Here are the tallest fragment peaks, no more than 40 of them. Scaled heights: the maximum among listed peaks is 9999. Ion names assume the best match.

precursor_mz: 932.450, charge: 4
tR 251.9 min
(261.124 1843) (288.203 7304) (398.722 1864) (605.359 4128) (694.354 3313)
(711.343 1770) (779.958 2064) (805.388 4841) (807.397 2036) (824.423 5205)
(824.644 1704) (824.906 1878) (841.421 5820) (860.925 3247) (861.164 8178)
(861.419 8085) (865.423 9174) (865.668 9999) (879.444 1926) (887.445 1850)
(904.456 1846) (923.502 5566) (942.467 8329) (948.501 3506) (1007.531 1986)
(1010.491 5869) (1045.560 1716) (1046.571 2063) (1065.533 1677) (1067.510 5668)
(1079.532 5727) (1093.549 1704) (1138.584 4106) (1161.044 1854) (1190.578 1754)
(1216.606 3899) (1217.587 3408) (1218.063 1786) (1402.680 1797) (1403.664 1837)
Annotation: 288.203 -> y(2), 694.354 -> y(5), 841.421 -> y(6), 923.502 -> b(7), 942.467 -> y(7), 1067.510 -> y(16)^2+, 1079.532 -> y(8), 1216.606 -> y(9), 1402.680 -> y(10)
Candidate: [+42.0106]-LKYPIEHGIVTNWDDMEKIWHHTFYNELR (90%)
Modifications: acetylation on the N-terminus
Chemical formula: C173H248N44O47S
Intensity explained: 31%
Measured neutral mass: 3725.771 Da

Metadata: Organism of origin: Homo sapiens. Sample details: material: colon mucosa biopsy (sigmoid); clinical group: healthy control; method: nanoLC C18, Q Exactive Plus, positive DDA, label-free. Method used for fragmentation: HCD.